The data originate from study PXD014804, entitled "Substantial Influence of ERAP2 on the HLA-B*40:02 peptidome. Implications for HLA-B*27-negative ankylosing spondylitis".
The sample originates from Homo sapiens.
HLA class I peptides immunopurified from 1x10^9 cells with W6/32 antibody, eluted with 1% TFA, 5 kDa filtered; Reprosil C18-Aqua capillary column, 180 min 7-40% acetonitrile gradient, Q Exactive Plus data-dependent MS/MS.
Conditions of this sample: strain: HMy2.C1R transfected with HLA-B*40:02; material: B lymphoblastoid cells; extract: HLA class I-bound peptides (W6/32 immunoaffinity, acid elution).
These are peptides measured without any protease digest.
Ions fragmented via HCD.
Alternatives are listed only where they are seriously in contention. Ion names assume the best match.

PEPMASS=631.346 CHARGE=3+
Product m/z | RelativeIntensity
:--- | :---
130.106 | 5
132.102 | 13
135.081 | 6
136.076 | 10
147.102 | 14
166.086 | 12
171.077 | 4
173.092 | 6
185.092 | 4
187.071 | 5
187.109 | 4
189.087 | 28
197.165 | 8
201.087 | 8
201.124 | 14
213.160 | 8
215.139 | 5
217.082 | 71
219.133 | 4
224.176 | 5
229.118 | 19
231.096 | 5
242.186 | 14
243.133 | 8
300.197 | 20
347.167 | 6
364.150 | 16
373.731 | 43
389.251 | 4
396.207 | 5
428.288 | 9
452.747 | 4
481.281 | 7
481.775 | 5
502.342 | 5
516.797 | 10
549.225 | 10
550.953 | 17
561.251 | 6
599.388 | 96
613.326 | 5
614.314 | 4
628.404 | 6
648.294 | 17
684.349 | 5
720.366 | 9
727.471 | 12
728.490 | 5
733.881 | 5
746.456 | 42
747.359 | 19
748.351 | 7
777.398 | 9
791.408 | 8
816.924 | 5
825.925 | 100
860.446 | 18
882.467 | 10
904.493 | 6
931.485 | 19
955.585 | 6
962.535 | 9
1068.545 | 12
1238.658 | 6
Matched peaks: {"b2-H2O": 224.176, "b2": 242.186, "y3": 347.167, "b9++": 481.281, "b10++": 516.797, "y5": 549.225, "y16+++": 550.953, "y6": 648.294, "y13++": 684.349, "y14++": 733.881, "y7": 747.359, "y15++": 777.398, "y16-H2O++": 816.924, "y16++": 825.925, "y8": 860.446, "y17++": 882.467, "y9": 931.485, "y10": 1068.545, "y12": 1238.658}
Suggested sequence: KLPSVEGLHAIVVSDRDG
Match confidence: near certain
Could also be: -
Modified residues: none; Elemental formula: C82H138N24O27; Calculated mass: 1891.0163 Da; Cleavages seen: 13 of 17; Taxon: Homo sapiens